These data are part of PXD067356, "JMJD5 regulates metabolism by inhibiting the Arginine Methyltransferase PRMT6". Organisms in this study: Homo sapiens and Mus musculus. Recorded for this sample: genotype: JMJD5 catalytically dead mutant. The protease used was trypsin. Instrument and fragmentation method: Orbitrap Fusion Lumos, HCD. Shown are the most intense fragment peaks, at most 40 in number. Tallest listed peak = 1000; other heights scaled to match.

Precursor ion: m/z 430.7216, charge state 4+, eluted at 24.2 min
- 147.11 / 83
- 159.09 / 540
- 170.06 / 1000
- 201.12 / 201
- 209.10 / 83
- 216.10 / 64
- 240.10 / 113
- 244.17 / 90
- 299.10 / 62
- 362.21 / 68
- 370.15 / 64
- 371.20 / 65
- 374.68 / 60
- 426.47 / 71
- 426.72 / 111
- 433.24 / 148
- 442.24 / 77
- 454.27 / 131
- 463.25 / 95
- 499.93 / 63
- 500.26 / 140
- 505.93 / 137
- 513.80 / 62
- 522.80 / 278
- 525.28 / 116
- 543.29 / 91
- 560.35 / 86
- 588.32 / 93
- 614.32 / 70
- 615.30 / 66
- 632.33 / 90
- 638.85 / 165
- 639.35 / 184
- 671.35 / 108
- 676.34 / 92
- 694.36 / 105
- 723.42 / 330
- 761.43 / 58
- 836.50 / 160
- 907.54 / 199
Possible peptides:
* WEQTMHAIYERKK - 0.99
Calculated monoisotopic mass: 1718.8563 Da
Mass error: +0.6 ppm
Intensity explained: 48%
Bonds covered: 8 of 12
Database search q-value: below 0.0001
From protein: Malonyl-CoA-acyl carrier protein transacylase, mitochondrial (MCAT, Q8IVS2)
Position in protein: 326-338
Protein's organism: Homo sapiens
Neutral mass: 1718.857 Da
Residues the ladder does not order: W1-Q3, E10-K12
Assigned peaks:
159.09 → W immonium
723.42 → y5
522.80 → y8(2+)
907.54 → y7
639.35 → y10(2+) 13C
638.85 → y10(2+)
836.50 → y6
454.27 → y7(2+)
426.72 → prec-NH3(4+) 13C
694.36 → y11-NH3(2+)
588.32 → y9(2+)
560.35 → y4
209.10 → internal HA
147.11 → y1
426.47 → prec-NH3(4+)
362.21 → y5(2+)
370.15 → internal TMH
513.80 → y8-H2O(2+)